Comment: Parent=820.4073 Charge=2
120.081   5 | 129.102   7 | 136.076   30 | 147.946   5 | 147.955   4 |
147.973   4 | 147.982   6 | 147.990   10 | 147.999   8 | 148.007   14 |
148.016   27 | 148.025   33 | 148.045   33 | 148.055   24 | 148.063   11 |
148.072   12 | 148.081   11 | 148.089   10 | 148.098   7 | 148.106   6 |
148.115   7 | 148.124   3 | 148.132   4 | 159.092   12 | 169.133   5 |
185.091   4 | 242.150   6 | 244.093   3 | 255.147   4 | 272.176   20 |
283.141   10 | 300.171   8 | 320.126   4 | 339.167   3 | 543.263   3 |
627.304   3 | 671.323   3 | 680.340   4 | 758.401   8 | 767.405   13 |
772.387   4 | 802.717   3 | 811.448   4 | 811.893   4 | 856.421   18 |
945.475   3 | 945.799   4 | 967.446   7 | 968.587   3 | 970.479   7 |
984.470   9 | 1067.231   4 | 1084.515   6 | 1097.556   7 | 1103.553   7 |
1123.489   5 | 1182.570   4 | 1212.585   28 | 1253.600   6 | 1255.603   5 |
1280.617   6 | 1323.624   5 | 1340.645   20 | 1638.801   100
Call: WLQDLQEENESLK[+8.0142]
Estimated confidence: 0.85
Runners-up: another sequence or form (prob. 0.15)
Modified residues: a heavy SILAC label on K13
Formula: C65[13C]6H110N16[15N]2O26
Theoretical neutral mass: 1638.7981 Da
Explained intensity: 21%
Protein's organism: Homo sapiens
Neutral mass: 1638.800 Da
Order not fixed by the main ion series: W1-L2, E7-K13
Peaks accounted for:
y7: 856.42
y8 +Q: 984.47
y9 +L: 1097.56
y10 +D: 1212.59
y11 +Q: 1340.65
b2 +WL: 300.17
b4 +QD: 543.26
y8-17: 967.45
y11-17: 1323.62
a2: 272.18
precursor-17^2: 811.89
immonium W: 159.09

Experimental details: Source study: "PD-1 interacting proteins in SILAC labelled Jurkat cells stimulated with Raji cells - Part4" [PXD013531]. Source species: Homo sapiens. Sample conditions: strain: Jurkat T cells with heavy-labelled Raji B cells; material: PD-1-OST affinity-purified complexes from cell lysate; extract: Strep-Tactin affinity purification. Proteolysis was carried out with trypsin. Instrument = Orbitrap Fusion Lumos. Fragment m/z values are singly charged equivalents where a charge could be assigned, and as recorded otherwise.